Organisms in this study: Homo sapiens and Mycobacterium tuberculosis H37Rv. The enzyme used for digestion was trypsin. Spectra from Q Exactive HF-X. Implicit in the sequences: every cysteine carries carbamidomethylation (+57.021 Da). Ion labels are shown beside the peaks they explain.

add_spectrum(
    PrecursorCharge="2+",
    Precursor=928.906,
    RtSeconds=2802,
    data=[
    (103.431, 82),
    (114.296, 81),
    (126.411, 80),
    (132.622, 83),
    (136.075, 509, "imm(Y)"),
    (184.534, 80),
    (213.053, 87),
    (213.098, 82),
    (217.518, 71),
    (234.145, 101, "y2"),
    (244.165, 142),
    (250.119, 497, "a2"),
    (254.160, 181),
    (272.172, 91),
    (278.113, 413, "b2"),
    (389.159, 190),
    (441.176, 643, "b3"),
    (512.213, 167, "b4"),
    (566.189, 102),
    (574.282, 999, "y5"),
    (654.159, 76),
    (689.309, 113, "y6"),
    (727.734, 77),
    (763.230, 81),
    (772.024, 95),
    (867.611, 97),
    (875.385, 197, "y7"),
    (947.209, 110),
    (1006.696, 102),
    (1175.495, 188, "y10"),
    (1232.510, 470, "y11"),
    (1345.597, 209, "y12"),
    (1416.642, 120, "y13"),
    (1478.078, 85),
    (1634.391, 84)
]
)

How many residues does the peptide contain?
Residues: 16.

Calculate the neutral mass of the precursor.
Computed: 1855.797 Da. Method: (m/z − 1.00728) × 2.

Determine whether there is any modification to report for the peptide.
No modification to report.

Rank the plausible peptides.
NYYALGGQDWDPDQSK
How sure: 99%
Next best: -

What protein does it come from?
Putative acyl-[acyl-carrier-protein] desaturase DesA1 (desA1, P9WNZ7, Mycobacterium tuberculosis), residues 45 to 60.

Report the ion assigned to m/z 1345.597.
It is y12 at m/z 1345.597: the last 12 residues (LGGQDWDPDQSK), charge 1+.

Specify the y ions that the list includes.
y2, y5, y6, y7, y10, y11, y12 and y13.